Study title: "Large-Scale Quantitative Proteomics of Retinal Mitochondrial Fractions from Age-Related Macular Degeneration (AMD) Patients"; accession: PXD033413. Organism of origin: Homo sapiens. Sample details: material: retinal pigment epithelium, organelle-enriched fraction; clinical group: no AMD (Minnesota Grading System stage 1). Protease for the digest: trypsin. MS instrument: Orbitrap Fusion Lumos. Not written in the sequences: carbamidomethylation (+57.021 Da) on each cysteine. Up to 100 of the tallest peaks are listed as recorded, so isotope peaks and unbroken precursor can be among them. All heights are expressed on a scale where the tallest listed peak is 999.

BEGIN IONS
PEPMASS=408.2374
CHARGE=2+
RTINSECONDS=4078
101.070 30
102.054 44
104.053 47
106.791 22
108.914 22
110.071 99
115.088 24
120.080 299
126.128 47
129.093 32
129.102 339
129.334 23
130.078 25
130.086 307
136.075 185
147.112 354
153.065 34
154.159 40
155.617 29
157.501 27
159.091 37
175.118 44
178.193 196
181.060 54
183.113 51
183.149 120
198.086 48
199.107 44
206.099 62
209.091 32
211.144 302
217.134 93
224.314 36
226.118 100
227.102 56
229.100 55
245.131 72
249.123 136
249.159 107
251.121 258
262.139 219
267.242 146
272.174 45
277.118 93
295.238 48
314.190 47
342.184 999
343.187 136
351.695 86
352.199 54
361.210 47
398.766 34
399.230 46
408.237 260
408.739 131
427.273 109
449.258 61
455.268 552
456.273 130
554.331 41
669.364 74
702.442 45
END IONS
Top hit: MPLLDVK (confidence 35%)
Neutral mass: 814.460 Da
Matched peaks: y1 at 147.112, y3 at 361.210, b2 at 229.100, b3 at 342.184, b4 at 455.268, b6 at 669.364, y1-H2O at 129.102, y1-NH3 at 130.086, a3 at 314.190, a4 at 427.273, prec-H2O++ at 399.230, prec++ at 408.237, imm. M at 104.053, b3 M+1 at 343.187, prec++ M+1 at 408.739, b4 M+1 at 456.273